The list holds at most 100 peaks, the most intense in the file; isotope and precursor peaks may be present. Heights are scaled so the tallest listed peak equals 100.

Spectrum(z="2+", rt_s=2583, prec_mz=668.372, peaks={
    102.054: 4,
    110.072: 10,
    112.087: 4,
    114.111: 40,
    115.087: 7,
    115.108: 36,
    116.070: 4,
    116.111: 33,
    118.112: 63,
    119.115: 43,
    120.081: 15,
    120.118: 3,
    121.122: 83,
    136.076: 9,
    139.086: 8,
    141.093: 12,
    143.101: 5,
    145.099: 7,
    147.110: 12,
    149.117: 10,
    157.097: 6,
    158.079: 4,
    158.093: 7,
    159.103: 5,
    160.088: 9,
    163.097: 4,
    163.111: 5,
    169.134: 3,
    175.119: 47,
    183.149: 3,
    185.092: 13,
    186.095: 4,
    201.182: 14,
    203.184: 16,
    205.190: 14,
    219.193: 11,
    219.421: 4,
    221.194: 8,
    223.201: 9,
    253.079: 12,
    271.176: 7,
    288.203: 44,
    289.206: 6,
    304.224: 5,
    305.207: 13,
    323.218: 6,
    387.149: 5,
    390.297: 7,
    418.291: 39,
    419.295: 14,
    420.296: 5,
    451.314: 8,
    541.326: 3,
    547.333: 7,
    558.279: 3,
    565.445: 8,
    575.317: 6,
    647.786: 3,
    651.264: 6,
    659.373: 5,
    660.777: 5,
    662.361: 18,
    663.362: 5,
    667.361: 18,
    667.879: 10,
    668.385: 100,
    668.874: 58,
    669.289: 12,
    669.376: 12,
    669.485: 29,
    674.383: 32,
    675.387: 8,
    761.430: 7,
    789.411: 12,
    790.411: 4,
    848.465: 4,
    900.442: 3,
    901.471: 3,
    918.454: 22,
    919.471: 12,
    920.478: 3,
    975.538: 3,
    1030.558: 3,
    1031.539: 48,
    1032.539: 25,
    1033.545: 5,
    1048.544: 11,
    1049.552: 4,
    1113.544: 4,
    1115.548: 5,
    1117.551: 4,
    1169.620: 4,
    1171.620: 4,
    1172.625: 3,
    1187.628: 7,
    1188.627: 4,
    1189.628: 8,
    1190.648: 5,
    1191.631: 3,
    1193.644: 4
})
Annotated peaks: 175.119: y1, 288.203: y2, 575.317: y5, 674.383: y6, 789.411: y7, 918.454: y8, 418.291: b1, 547.333: b2, 662.361: b3, 761.430: b4, 848.465: b5, 1048.544: b7, 158.093: y1-NH3, 271.176: y2-NH3, 900.442: y8-H2O, 390.297: a1, 659.373: precursor-H2O^2, 102.054: Imm-E, 112.087: Imm-R-NH3, 114.111: reporter, 115.108: reporter, 116.111: reporter, 118.112: reporter, 119.115: reporter, 120.118: reporter, 121.122: reporter, 289.206: y2 M+1, 419.295: b1 M+1, 420.296: b1 M+2, 663.362: b3 M+1, 675.387: y6 M+1, 790.411: y7 M+1, 1049.552: b7 M+1
Possible sequences: {"[+304.2054]-LEDVSAELR": "almost certain"}
Chemical formula: C50[13C]7H98N15[15N]O20
Monoisotopic mass: 1334.7348 Da
Organism: Penaeus vannamei
Measured neutral mass: 1334.729 Da
Order taken from the database: A6-E7

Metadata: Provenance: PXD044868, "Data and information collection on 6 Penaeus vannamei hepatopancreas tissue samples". organism=Penaeus vannamei. Shrimp (Penaeus vannamei) were injected with dsRNA against interferon regulatory factor (PvIRF) or control EGFP dsRNA, then infected with white spot syndrome virus 12 h later. Hepatopancreas was collected 12 h after infection, pooled into three subgroups per group, and profiled by iTRAQ quantitative proteomics. Conditions of this sample: material: hepatopancreas; treatment: white spot syndrome virus infection; time: 12 h post infection. Peptides were generated by digestion with trypsin. The spectra were recorded on Q Exactive HF.